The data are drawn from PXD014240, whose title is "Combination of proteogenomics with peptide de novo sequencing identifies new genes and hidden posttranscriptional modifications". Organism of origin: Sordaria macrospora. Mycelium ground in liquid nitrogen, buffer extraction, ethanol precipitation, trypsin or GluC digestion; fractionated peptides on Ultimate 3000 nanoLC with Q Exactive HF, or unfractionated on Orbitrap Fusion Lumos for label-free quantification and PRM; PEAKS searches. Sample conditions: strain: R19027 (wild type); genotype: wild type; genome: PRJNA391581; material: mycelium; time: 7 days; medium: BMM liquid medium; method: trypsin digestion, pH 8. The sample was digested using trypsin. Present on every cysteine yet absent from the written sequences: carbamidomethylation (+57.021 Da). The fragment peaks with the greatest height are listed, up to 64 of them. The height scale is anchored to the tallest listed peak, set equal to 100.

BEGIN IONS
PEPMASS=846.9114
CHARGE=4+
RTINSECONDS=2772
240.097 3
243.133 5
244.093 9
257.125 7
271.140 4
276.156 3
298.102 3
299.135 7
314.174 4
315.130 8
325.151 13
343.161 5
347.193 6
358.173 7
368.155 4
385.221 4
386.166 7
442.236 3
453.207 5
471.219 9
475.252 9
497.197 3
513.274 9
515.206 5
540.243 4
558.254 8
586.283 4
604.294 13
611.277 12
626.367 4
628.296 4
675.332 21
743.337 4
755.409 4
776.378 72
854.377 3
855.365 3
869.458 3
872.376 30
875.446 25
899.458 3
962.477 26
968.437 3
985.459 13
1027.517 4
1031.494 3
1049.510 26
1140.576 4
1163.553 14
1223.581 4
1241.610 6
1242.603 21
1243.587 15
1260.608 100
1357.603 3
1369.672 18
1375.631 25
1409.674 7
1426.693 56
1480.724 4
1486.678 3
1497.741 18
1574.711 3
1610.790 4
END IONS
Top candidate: [Acetyl]-ATQQSANELKQQGAIEAAQDPNSSVTAEQAEK [firm]
Elemental formula: C138H226N42O57 | Intensity explained: 88% | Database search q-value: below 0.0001 | Protein match: Tricalbin (SMACR_02980, A0A8S8ZX74) | Precursor neutral mass: 3383.616 Da
Peak identities:
243.133	int EL
244.093	int NE
257.125	int QQ
271.140	int AAQ
276.156	y2
299.135	int PNS
315.130	int ANE
325.151	b3-18
343.161	b3
347.193	y3
358.173	int TQQ
385.221	int KQQ
386.166	int AAQD
453.207	b4-18
471.219	b4
475.252	y4
540.243	b5-18
558.254	b5
586.283	y5-18
604.294	y5
611.277	b6-18
675.332	y6
743.337	b7
776.378	y7
872.376	b8
875.446	y8
962.477	y9
968.437	b9-17
985.459	b9
1031.494	y10-18
1049.510	y10
1163.553	y11
1241.610	b11
1242.603	y12-18
1243.587	y12-17
1260.608	y12
1369.672	b12
1375.631	y13
1409.674	b13-17
1426.693	b13
1486.678	y14-17
1497.741	b14